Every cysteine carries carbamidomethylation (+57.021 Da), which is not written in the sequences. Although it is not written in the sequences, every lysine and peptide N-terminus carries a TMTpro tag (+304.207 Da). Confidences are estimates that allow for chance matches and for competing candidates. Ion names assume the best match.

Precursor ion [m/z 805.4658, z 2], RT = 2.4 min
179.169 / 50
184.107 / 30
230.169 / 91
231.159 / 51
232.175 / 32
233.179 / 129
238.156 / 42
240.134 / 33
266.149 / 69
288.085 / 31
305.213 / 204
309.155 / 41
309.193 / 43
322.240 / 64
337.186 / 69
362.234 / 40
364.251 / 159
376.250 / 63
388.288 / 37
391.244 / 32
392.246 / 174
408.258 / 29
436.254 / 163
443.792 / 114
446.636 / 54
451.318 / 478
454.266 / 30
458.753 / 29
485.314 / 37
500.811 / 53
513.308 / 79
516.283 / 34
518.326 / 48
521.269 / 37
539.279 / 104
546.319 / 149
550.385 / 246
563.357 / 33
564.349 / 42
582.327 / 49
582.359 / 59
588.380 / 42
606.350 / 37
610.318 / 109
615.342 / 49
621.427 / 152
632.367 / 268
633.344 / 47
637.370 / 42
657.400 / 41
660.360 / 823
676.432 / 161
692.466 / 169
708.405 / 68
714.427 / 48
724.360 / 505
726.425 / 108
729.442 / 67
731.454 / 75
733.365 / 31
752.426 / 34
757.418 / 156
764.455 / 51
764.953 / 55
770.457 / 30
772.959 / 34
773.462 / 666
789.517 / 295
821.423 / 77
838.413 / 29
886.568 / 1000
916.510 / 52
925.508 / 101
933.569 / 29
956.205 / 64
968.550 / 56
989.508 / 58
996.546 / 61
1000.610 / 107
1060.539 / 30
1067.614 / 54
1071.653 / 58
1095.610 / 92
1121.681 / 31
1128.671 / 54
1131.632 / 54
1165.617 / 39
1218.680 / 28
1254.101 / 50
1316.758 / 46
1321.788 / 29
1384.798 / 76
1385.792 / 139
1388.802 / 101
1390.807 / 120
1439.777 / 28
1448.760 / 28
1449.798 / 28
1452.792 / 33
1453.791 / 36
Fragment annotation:
- 451.318: y1
- 550.385: y2
- 621.427: y3
- 692.466: y4
- 789.517: y5
- 886.568: y6
- 443.792: y6^2
- 1000.610: y7
- 500.811: y7^2
- 1071.653: y8
- 1218.680: y9
- 392.246: b1
- 539.279: b2
- 610.318: b3
- 724.360: b4
- 821.423: b5
- 989.508: b7
- 1060.539: b8
- 521.269: b2-H2O
- 546.319: b3-CH4SO
- 660.360: b4-CH4SO
- 757.418: b5-CH4SO
- 925.508: b7-CH4SO
- 996.546: b8-CH4SO
- 1095.610: b9-CH4SO
- 364.251: a1
- 582.327: a3
- 773.462: prec-CH4SO^2
- 240.134: internal-PAA
- 266.149: internal-PPA
- 309.155: internal-NPP
- 337.186: internal-PPAA
- 436.254: internal-PPAAV
- 305.213: tag ion
Potential peptides:
- SM[+15.9949]ANPPAAVK, probability 99%
Modifications: oxidation on M2 | Elemental formula: C58[13C]14H122N14[15N]4O20S | Theoretical neutral mass: 1608.9155 Da | Error: +1.0 ppm | Explained intensity: 64% | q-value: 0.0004 | Measured neutral mass: 1608.917 Da | Order taken from the database: none

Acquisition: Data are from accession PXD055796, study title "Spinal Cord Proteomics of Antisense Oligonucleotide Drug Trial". The sample was taken from Homo sapiens. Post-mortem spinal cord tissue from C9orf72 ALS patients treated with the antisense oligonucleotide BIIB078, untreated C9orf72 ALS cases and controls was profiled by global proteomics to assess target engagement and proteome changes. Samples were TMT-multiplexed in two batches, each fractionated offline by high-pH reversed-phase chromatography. Sample details: run type: fraction series; material: spinal cord tissue; extract: high-pH reversed-phase peptide fraction; fraction: 05. Protein digestion was performed with trypsin. Instrument: Orbitrap Astral, HCD.